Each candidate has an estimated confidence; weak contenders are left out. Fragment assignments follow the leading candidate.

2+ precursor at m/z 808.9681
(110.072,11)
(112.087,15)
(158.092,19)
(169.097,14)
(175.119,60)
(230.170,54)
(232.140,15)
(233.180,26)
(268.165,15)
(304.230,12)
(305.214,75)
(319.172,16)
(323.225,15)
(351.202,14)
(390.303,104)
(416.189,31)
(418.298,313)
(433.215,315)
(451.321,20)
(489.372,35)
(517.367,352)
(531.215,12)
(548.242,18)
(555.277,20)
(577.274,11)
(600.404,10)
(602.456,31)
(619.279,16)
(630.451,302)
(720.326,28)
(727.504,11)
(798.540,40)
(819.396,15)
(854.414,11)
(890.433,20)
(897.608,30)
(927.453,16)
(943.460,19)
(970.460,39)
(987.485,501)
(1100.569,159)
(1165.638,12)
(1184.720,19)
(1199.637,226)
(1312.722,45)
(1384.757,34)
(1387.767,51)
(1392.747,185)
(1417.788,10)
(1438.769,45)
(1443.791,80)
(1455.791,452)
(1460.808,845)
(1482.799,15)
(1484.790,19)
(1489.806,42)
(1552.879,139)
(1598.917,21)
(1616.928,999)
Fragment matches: 175.12 y(1) +R | 232.14 y(2) +G | 319.17 y(3) +S | 433.22 y(4) +N | 548.24 y(5) +D | 619.28 y(6) +A | 720.33 y(7) +T | 819.40 y(8) +V | 890.43 y(9) +A | 987.49 y(10) +P | 1100.57 y(11) +I | 1199.64 y(12) +V | 418.30 b(1) +(tmtpro)-L | 517.37 b(2) +V | 630.45 b(3) +I | 727.50 b(4) +P | 798.54 b(5) +A | 897.61 b(6) +V | 1184.72 b(9) +TAD | 158.09 y(1)-NH3 | 416.19 y(4)-NH3 | 531.22 y(5)-NH3 | 970.46 y(10)-NH3 | 390.30 a(1) | 489.37 a(2) | 602.46 a(3) | 1616.93 precursor | 169.10 internal-PA | 268.17 internal-PAV | 555.28 internal-PAVTAD | 112.09 imm R-NH3 | 305.21 cleaved tag
Shortlist:
#1 (tmtpro)-LVIPAVTADNSGR [99%]
Chemical formula: C64[13C]7H122N18[15N]2O22
Mass error: -0.1 ppm
Backbone bonds with an ion: 12 of 12
Protein's organism: Python bivittatus
Observed mass: 1615.922 Da

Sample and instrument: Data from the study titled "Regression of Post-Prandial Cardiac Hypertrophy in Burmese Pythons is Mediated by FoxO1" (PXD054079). The specimen is from Python bivittatus. The sample: material: heart ventricle tissue; mixed: pooled feeding timepoints (TMT multiplex). The peptides result from digestion with trypsin. Measured on Q Exactive HF-X. Processing: isotope clusters collapsed and converted to charge 1; other peaks left as measured.